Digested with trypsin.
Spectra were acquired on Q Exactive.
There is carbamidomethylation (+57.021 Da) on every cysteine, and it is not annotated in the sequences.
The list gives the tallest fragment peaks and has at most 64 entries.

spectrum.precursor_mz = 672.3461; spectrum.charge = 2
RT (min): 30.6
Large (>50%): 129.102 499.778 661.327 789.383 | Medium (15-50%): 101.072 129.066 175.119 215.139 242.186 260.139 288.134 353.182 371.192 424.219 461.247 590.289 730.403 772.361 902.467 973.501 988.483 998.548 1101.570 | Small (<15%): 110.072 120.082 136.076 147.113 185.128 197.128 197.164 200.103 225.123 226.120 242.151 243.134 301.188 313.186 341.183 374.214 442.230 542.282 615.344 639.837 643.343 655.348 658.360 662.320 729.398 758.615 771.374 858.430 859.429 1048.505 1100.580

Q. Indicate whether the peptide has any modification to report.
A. None to report.

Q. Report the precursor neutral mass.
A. The calculation (m/z − 1.00728) × 2 returns 1342.678 Da.

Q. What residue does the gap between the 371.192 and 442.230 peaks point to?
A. The separation is 71.038, consistent with alanine (A) at residue mass 71.037.

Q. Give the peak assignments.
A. imm Q 101.072; y(1) 175.119; int AL 185.128; int QA 200.103; a(2) 215.139; b(2)-H2O 225.123; int LQ 242.151; b(2) 243.134; int LQA 313.186; b(3)-H2O 353.182; b(3) 371.192; y(3) 374.214; b(4)-H2O 424.219; b(4) 442.230; y(4) 461.247; y(10)-H2O++ 542.282; y(5) 590.289; y(6) 661.327; y(7)-H2O 771.374; y(7)-NH3 772.361; y(7) 789.383; y(8) 902.467; y(9) 973.501; y(10) 1101.570

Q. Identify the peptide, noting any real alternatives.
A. ELQALQAESAQR
Chance of being right: 0.90

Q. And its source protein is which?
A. Uncharacterized protein (MXAN_0486, Q1DF17), residues 88 to 99.